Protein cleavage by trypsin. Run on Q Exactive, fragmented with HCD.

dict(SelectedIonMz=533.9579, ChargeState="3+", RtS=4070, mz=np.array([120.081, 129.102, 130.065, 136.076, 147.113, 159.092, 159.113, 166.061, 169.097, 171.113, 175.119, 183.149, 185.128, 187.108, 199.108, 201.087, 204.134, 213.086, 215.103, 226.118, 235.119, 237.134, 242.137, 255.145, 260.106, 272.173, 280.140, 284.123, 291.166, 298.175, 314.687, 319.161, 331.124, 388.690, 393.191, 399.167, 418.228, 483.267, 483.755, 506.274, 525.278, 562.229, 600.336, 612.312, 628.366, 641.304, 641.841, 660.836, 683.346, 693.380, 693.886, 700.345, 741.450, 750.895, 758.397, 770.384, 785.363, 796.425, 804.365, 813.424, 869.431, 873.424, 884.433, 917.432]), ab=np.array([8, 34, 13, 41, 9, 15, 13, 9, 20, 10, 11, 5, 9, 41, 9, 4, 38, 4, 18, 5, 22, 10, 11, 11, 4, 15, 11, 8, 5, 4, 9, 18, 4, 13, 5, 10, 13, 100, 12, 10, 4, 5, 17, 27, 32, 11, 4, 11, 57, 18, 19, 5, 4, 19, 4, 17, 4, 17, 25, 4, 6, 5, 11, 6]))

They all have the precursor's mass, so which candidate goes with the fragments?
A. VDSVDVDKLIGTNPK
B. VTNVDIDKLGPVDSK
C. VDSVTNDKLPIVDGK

C fits best.

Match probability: 99%
Fragment ions:
129.102 → y1-18
147.113 → y1
187.108 → a2
204.134 → y2
215.103 → b2
284.123 → b3-18
314.687 → y6^2
319.161 → y3
331.124 → int. TND
418.228 → y4
600.336 → y11^2
628.366 → y6
693.380 → y13^2
693.886 → y13^2 isotope
741.450 → y7
750.895 → y14^2